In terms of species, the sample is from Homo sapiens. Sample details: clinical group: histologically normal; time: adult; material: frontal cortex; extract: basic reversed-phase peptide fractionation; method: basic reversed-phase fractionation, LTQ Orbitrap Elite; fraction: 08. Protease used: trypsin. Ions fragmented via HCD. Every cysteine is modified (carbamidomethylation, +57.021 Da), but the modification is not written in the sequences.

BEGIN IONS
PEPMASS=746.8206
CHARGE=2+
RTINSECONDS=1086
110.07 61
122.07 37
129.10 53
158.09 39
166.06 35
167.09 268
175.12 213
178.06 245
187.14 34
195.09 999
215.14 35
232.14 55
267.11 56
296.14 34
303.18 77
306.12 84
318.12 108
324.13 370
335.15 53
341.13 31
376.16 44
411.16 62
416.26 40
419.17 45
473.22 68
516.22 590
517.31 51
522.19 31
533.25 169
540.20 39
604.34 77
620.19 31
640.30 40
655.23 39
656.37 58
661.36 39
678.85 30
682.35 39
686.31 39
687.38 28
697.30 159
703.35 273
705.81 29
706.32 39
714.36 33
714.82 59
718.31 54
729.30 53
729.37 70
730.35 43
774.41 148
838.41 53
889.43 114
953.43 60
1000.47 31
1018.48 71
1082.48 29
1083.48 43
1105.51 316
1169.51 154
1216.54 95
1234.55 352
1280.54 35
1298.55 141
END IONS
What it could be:
  GHESEDSM(ox)STLAGR, 0.99
Mods: oxidation on M8; Theoretical neutral mass: 1491.6260 Da; Precursor mass error: +0.4 ppm; Share of listed intensity explained: 63%; Protein's organism: Homo sapiens; Precursor neutral mass: 1491.627 Da; Residues whose order the peaks leave open: S7-M8
Labelled peaks:
- imm H, 110.07
- y1-NH3, 158.09
- a2, 167.09
- y1, 175.12
- int. TL-CO, 187.14
- b2, 195.09
- int. TL, 215.14
- y2, 232.14
- int. HE, 267.11
- a3, 296.14
- y3, 303.18
- b3-H2O, 306.12
- b3, 324.13
- b4, 411.16
- y4, 416.26
- y5, 517.31
- b5-H2O, 522.19
- b5, 540.20
- y6, 604.34
- b6, 655.23
- y13-CH4SO++, 686.31
- y7-CH4SO, 687.38
- parent-CH4SO++, 714.82
- y13++, 718.31
- y8-CH4SO, 774.41
- y8, 838.41
- y9-CH4SO, 889.43
- y9, 953.43
- y10-CH4SO, 1018.48
- y10, 1082.48
- y11-CH4SO, 1105.51
- y11, 1169.51
- y12-CH4SO, 1234.55
- y12-H2O, 1280.54
- y12, 1298.55